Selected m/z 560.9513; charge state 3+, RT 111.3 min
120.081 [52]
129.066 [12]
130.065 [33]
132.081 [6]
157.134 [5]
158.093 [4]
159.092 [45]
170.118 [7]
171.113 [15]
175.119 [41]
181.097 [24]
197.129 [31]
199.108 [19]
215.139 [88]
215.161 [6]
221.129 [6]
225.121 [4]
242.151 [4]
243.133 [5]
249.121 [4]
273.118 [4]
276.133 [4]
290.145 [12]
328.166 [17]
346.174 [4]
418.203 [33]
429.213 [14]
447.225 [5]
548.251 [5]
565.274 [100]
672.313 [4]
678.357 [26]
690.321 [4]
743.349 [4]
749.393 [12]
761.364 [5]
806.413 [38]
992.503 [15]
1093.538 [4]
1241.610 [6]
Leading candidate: EIPTFTWGAIFQDR, 99%
PTMs: none | Molecular formula: C79H113N19O22 | Calculated monoisotopic mass: 1679.8308 Da | Mass error: +0.8 ppm | Share of listed intensity explained: 83% | Backbone bonds with an ion: 10 of 13 | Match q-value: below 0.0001 | Neutral mass: 1679.832 Da
Peak assignments: imm. F 120.08; int GA 129.07; y1-NH3 158.09; imm. W 159.09; int PT-CO 171.11; y1 175.12; int PT-H2O 181.10; int PT 199.11; a2 215.14; int TF-CO 221.13; b2-H2O 225.12; int GAI 242.15; b2 243.13; int TF 249.12; y2-NH3 273.12; int FQ 276.13; y2 290.15; int PTF-H2O 328.17; int PTF 346.17; y3 418.20; int PTFT 447.23; y4-NH3 548.25; y4 565.27; y5 678.36; int PTFTWG 690.32; y6 749.39; y7 806.41; y8 992.50; y9 1093.54

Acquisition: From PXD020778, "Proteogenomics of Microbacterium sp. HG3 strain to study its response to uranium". Organism(s): Microbacterium sp. Recorded for this sample: strain: HG3. Proteins were proteolysed with trypsin. Which instrument? Q Exactive HF.